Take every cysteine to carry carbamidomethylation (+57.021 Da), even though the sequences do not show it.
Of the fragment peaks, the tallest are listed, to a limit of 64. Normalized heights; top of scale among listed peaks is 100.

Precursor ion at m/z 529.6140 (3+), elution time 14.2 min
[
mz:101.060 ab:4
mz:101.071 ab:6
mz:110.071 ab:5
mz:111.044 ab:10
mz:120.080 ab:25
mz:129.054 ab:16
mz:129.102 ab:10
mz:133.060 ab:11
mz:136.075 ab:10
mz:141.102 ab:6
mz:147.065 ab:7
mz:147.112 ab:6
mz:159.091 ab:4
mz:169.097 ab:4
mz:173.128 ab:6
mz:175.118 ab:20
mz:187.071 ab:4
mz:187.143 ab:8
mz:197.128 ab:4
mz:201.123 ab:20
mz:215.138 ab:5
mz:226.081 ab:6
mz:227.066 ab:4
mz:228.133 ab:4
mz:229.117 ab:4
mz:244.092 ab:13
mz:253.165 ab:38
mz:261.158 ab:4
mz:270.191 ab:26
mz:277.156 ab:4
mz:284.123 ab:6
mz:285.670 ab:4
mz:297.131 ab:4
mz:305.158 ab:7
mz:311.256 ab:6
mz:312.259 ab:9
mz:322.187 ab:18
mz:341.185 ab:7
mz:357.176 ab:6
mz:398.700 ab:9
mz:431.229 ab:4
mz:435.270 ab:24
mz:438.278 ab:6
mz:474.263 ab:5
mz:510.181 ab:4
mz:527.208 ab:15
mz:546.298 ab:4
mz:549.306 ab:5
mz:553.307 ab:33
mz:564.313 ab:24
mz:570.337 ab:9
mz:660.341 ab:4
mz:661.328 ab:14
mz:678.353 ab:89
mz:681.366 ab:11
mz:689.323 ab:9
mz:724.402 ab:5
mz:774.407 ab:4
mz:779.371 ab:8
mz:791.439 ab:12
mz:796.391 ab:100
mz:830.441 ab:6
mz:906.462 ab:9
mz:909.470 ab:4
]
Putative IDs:
1) IRPADQDINELFR	very high
Error: -0.7 ppm
Neutral mass: 1585.820 Da
Order taken from the database: I1-R2, P3-A4
Annotated peaks: 175.118 (y1), 322.187 (y2), 435.270 (y3), 564.313 (y4), 678.353 (y5), 791.439 (y6), 906.462 (y7), 270.191 (b2), 438.278 (b4), 553.307 (b5), 277.156 (b5²⁺), 681.366 (b6), 341.185 (b6²⁺), 796.391 (b7), 398.700 (b7²⁺), 909.470 (b8), 305.158 (y2-NH3), 546.298 (y4-H2O), 660.341 (y5-H2O), 661.328 (y5-NH3), 774.407 (y6-NH3), 253.165 (b2-NH3), 779.371 (b7-NH3), 141.102 (int PA-CO), 169.097 (int PA), 187.071 (int AD), 201.123 (int DI-CO), 228.133 (int IN), 229.117 (int DI), 244.092 (int DQ), 261.158 (int LF), 284.123 (int PAD), 357.176 (int QDI), 527.208 (int PADQD), 101.071 (imm(Q)), 120.080 (imm(F))

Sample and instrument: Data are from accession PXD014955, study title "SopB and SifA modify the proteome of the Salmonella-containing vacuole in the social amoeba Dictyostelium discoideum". Species listed for the study: Dictyostelium discoideum and Salmonella enterica subsp. enterica serovar Typhimurium str. 14028S. Conditions of this sample: fraction: gel slice 7. Digestion was done with trypsin. Spectra from Q Exactive, fragmentation method HCD.